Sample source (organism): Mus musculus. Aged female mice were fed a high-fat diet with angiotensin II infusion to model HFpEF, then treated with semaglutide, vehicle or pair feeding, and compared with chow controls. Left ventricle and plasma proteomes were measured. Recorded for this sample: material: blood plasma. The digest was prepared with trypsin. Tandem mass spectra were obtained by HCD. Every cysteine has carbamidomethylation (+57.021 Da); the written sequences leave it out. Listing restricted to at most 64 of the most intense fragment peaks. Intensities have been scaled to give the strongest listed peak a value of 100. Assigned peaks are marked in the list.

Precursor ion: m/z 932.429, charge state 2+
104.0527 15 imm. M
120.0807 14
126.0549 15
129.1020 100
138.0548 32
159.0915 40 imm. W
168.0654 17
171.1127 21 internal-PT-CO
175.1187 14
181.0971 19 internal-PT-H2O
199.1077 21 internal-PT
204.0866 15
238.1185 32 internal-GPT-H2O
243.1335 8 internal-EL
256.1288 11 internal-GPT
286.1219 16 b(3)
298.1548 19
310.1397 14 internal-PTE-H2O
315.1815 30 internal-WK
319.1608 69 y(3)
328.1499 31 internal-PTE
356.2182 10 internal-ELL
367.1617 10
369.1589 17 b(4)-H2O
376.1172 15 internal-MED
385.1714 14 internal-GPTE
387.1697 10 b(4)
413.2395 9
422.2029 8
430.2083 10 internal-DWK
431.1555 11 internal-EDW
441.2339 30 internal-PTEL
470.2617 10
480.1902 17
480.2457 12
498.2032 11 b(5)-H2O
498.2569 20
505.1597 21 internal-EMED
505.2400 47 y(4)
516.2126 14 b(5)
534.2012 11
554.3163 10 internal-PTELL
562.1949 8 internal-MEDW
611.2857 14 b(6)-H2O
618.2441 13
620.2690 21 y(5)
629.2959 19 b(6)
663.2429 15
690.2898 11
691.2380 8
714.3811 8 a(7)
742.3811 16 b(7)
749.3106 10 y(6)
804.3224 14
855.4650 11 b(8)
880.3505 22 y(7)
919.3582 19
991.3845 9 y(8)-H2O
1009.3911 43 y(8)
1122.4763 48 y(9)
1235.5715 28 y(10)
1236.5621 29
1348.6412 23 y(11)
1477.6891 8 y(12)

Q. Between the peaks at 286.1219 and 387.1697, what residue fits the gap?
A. The gap equals 101.0478 and corresponds to threonine (T), which has a residue mass of 101.0477.

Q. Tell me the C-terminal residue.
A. D = aspartate.

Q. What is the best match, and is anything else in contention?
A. MGPTELLIEMEDWKGD (99%)

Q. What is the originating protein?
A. Fibrinogen beta chain (Fgb, Q8K0E8), residues 325 to 340.

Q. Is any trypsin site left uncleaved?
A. Number missed: 1, directly after K14.

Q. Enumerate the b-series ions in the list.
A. b3, b4, b5, b6, b7 and b8.